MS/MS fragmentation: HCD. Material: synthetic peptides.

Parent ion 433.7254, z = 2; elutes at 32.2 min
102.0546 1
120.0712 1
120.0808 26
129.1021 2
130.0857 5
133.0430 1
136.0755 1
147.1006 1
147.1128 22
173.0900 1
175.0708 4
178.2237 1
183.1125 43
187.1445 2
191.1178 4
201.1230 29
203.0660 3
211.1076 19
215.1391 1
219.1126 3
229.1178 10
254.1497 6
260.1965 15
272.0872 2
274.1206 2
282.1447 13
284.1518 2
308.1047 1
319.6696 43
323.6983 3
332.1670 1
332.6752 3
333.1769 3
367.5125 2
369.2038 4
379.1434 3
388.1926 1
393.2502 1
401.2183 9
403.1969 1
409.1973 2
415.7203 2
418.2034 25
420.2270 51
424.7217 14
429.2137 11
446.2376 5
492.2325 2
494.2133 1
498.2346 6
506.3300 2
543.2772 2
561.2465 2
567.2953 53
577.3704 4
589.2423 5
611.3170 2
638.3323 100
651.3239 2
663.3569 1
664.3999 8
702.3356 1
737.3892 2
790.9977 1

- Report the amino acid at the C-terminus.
  That is lysine (K).

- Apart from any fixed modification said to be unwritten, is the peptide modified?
  Yes. To be listed: carbamidomethylation on C5.

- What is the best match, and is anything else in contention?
  EVAFC(+57.02)LK
Probability: 99%
Other possibilities: -

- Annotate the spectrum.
  638.3323 = y5, 567.2953 = y4, 420.2270 = y3, 319.6696 = y5²⁺, 201.1230 = a2, 120.0808 = immonium F, 147.1128 = y1, 211.1076 = b2-H2O, 260.1965 = y2, 424.7217 = prec-H2O²⁺, 282.1447 = b3-H2O, 429.2137 = b4-H2O, 229.1178 = b2, 589.2423 = b5-H2O, 130.0857 = y1-NH3, 369.2038 = y6²⁺, 191.1178 = internal AF-CO, 219.1126 = internal AF, 379.1434 = internal AFC(+57.02), 284.1518 = y4²⁺, 129.1021 = y1-H2O, 274.1206 = internal C(+57.02)L, 133.0430 = immonium C(cam), 102.0546 = a1, 308.1047 = internal FC(+57.02), 403.1969 = y3-NH3

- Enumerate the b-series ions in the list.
  b2.

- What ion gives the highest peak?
  At m/z 638.3323: y5, corresponding to the last 5 residues (AFCLK), charge 1+.